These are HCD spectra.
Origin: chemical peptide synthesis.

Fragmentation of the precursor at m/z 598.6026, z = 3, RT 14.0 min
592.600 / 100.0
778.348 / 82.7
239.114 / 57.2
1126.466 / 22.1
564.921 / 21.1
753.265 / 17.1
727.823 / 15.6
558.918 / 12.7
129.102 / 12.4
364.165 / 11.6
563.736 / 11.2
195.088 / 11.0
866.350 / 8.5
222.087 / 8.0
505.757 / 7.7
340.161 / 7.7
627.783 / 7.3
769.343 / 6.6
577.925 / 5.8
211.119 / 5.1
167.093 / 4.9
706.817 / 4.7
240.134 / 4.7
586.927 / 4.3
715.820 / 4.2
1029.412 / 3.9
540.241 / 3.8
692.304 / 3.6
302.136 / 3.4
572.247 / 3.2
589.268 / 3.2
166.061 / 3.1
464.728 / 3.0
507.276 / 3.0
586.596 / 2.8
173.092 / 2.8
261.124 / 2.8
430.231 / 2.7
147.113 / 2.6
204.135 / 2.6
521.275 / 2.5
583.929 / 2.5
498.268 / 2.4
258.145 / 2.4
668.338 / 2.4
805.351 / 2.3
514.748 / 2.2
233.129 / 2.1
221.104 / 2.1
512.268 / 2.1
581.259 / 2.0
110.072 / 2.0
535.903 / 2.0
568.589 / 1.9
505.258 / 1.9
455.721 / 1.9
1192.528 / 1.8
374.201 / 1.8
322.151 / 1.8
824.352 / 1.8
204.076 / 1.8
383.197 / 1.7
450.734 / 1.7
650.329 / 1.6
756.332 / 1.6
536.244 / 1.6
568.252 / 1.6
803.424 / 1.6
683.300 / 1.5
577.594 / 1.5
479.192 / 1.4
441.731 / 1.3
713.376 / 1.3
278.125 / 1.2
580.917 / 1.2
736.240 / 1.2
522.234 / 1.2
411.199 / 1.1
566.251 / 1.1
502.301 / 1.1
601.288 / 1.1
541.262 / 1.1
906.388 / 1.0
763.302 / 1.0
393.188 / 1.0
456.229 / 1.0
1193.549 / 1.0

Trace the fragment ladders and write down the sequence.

The neutral mass calculated from the precursor m/z 598.6026 and charge 3+ is 1792.786 Da.

y ions read from the C-terminal end; the starting point is water plus a proton (19.018):
y1 147.113: +128.095 = K
y2 204.135: +57.022 = G
y3 364.165: +160.030 = C(+57.02)
y4 479.192: +115.027 = D
y6 753.265: +274.073 = a gap (could be C(+57.02) + N, in either order)
y7 866.350: +113.085 = L/I
y8 1029.412: +163.062 = Y
y9 1126.466: +97.054 = P
Delta (MH+ - last y): 667.33 = an unassigned stretch

The b ladder begins at 1.007 (a proton) and is read from the N-terminus:
b2 239.114: +238.107 = a gap (could be H + T, in either order)
b3 340.161: +101.047 = T
b4 411.199: +71.038 = A
b5 540.241: +129.042 = E
b6 668.338: +128.097 = K

Reading, N- to C-terminus: <238.107>TAEKPYL<274.073>DC[Carbamidomethyl]GK (unresolved stretches are given as masses). L stands for leucine or isoleucine, which have the same mass.

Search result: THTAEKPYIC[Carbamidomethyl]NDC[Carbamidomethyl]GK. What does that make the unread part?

238.107 = TH (calculated 238.107)
274.073 = C[Carbamidomethyl]N (calculated 274.074)
The whole peptide comes to 1792.787 Da, against 1792.786 measured.

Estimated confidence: very high
Marked peaks: 110.072 (H immonium), 129.102 (y1-H2O), 147.113 (y1), 173.092 (internal-TA), 204.135 (y2), 211.119 (a2), 221.104 (b2-H2O), 233.129 (internal-PY-CO), 239.114 (b2), 240.134 (internal-EK-H2O), 258.145 (internal-EK), 261.124 (internal-PY), 302.136 (internal-TAE), 322.151 (b3-H2O), 340.161 (b3), 364.165 (y3), 383.197 (b7++), 393.188 (b4-H2O), 411.199 (b4), 430.231 (internal-TAEK), 455.721 (b8-H2O++), 464.728 (b8++), 479.192 (y4), 502.301 (internal-KPYI), 512.268 (b9-H2O++), 521.275 (b9++), 522.234 (b5-H2O), 540.241 (b5), 563.736 (y9++), 564.921 (y14+++), 592.600 (prec-H2O+++), 601.288 (b10++), 627.783 (y10++), 650.329 (b6-H2O), 668.338 (b6), 683.300 (y11-H2O++), 692.304 (y11++), 706.817 (b12-H2O++), 715.820 (b12++), 727.823 (y12++), 736.240 (y6-NH3), 753.265 (y6), 763.302 (internal-PYIC[Carbamidomethyl]ND), 769.343 (y13-H2O++), 778.348 (y13++), 824.352 (b14++), 866.350 (y7), 1029.412 (y8), 1126.466 (y9)